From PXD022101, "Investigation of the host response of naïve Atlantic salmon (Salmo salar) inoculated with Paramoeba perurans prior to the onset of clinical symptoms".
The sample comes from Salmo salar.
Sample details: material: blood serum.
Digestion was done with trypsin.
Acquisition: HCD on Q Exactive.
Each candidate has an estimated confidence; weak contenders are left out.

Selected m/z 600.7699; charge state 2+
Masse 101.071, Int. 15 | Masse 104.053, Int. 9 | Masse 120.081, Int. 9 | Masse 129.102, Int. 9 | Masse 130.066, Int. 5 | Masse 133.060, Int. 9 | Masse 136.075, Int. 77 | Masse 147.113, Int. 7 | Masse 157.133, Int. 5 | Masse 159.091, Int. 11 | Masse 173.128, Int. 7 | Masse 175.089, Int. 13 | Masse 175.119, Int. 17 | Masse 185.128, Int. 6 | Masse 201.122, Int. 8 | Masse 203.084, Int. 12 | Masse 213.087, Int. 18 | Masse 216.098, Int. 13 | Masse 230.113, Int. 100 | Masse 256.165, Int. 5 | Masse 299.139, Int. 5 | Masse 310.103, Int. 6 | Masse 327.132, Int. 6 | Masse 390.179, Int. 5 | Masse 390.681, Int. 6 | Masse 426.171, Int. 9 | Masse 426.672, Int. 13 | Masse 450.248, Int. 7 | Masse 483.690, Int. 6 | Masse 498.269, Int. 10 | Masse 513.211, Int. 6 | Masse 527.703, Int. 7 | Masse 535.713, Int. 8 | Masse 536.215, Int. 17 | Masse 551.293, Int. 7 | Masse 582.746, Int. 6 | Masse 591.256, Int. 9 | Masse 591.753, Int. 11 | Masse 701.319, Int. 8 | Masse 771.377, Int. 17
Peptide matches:
1. MASQIYYNPN [50%]
Precursor neutral mass: 1199.525 Da
Explained peaks: 101.071 -> imm(Q), 104.053 -> imm(M), 133.060 -> y1, 136.075 -> imm(Y), 175.089 -> a2, 203.084 -> b2, 213.087 -> y2-NH3, 216.098 -> int. SQ, 230.113 -> y2, 327.132 -> y3-NH3